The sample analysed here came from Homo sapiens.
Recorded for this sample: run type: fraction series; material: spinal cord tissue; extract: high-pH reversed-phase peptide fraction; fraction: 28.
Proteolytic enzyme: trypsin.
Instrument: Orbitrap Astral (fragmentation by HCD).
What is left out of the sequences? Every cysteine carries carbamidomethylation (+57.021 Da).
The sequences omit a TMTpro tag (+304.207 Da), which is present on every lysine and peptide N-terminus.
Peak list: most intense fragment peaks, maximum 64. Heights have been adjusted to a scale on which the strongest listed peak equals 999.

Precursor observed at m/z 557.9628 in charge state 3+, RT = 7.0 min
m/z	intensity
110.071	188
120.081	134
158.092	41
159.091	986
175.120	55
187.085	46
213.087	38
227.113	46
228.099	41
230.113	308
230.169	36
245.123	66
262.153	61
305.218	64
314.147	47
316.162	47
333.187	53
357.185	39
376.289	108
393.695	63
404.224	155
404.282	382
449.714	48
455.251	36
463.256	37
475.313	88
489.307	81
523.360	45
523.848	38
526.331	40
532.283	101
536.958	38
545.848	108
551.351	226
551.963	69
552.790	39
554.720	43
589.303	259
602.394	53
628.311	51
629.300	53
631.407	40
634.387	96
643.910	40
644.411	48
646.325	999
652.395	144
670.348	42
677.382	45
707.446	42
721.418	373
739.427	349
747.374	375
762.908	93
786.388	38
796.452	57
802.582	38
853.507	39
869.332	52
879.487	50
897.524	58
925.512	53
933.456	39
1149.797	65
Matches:
#1 VFTSWTGGGAAASR 0.99
Modified residues: only the fixed ones; Elemental formula: C68[13C]7H115N19[15N]2O22; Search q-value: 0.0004; From protein: Protease 1 (P15636)
Peak assignments:
* 646.325 = y8
* 159.091 = immonium W
* 404.282 = b1
* 747.374 = y9
* 721.418 = b4-H2O
* 739.427 = b4
* 230.113 = internal AAS
* 589.303 = y7
* 551.351 = b2
* 404.224 = y4
* 652.395 = b3
* 120.081 = immonium F
* 376.289 = a1
* 532.283 = y6
* 634.387 = b3-H2O
* 551.963 = p-H2O^3
* 245.123 = y2-NH3
* 262.153 = y2
* 175.120 = y1
* 629.300 = y8-NH3
* 925.512 = b5
* 333.187 = y3
* 628.311 = y8-H2O
* 316.162 = y3-NH3
* 523.360 = a2
* 158.092 = y1-NH3
* 933.456 = y10